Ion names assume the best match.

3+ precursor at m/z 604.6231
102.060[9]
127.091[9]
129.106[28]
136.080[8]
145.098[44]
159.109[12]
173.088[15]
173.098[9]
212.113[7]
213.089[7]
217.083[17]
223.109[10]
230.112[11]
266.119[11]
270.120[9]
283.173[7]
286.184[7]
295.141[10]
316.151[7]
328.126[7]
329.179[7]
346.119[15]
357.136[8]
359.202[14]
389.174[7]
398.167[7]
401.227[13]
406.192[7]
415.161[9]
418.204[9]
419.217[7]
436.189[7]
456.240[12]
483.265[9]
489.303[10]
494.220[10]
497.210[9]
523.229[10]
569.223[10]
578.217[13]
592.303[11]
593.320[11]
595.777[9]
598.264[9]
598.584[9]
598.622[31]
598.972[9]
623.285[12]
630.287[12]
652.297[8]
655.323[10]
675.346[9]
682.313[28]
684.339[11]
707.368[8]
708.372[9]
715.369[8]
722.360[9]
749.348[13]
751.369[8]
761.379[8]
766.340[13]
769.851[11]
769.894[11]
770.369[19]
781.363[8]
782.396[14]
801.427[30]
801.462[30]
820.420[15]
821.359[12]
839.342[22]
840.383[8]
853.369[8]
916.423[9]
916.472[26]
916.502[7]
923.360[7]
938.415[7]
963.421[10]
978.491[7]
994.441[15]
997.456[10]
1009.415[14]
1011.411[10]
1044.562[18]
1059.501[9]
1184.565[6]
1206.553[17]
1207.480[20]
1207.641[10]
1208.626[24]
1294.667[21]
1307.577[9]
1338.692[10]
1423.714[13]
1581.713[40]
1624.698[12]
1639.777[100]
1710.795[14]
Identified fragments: 489.303 (y4), 801.462 (y7 +PTN), 401.227 (y7++), 916.472 (y8 +D), 1044.562 (y9 +K), 1207.641 (y10 +Y), 1294.667 (y11 +S), 1423.714 (y12 +E), 1639.777 (y14 +TD), 1710.795 (y15 +A), 389.174 (b4), 1011.411 (b9), 497.210 (b9-H2O++), 145.098 (a2), 598.622 (p-H2O+++)
Top candidate: TATDESYKDPTNLQTK
Reliability: 0.99
Other candidates: none close
Modifications: none
Molecular formula: C76H122N20O31
Theoretical neutral mass: 1810.8585 Da
Precursor error: -6.1 ppm
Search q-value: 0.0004
Order taken from the database: T3-D4, P10-N12, L13-K16

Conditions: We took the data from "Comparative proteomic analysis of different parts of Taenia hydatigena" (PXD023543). The biological source of the sample is Taenia hydatigena. Peptides were generated by digestion with trypsin. Instrument = TripleTOF 5600.